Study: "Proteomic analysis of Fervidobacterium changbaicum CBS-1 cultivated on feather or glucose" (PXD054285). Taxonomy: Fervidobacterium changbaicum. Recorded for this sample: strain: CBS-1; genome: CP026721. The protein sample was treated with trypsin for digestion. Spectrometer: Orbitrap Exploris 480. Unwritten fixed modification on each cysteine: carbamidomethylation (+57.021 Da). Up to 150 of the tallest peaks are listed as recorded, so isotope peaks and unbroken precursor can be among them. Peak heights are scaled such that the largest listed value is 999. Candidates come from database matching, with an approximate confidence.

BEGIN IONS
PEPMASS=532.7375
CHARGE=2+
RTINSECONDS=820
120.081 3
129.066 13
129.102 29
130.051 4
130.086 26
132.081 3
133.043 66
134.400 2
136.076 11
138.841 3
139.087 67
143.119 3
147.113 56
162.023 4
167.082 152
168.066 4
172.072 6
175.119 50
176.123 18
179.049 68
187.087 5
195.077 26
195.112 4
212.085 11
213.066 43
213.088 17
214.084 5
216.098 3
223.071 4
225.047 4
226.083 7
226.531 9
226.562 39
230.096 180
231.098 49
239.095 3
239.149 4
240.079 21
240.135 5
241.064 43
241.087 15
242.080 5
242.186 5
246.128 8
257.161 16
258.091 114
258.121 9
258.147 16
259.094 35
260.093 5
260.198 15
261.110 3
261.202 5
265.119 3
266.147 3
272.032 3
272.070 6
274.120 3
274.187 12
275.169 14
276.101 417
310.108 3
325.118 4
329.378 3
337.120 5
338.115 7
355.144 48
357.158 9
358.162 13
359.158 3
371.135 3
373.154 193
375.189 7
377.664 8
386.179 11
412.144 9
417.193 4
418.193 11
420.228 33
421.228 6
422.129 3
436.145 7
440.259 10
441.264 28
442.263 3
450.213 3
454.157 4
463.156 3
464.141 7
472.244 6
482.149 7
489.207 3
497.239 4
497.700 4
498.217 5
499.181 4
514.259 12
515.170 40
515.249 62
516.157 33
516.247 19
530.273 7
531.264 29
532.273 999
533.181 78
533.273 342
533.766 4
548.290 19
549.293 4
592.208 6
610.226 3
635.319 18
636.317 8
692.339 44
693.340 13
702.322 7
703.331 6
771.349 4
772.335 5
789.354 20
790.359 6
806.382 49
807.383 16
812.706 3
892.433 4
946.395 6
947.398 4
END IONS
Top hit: EENGSQCLK (90%)
Modifications: only the fixed ones; Monoisotopic mass: 1063.4604 Da; Precursor error: +0.0 ppm; Matched intensity: 11%; Bonds covered: 7 of 8; From protein: Dipeptidase PepV (CBS1_03645, A0ABX5QR39); Residues: 155-163; Peptide ends: one end was not made by the enzyme
Fragment ions: 133.043 imm(C(cam)), 147.113 y1, 806.382 y7, 692.339 y6, 420.228 y3, 129.102 y1-H2O, 130.086 y1-NH3, 789.354 y7-NH3, 548.290 y4, 635.319 y5, 807.383 y7+i, 260.198 y2, 693.340 y6+i, 412.144 b4-H2O, 636.317 y5+i, 530.273 y4-H2O, 790.359 y7-NH3+i, 421.228 y3+i, 242.186 y2-H2O, 261.202 y2+i, 499.181 b5-H2O, 549.293 y4+i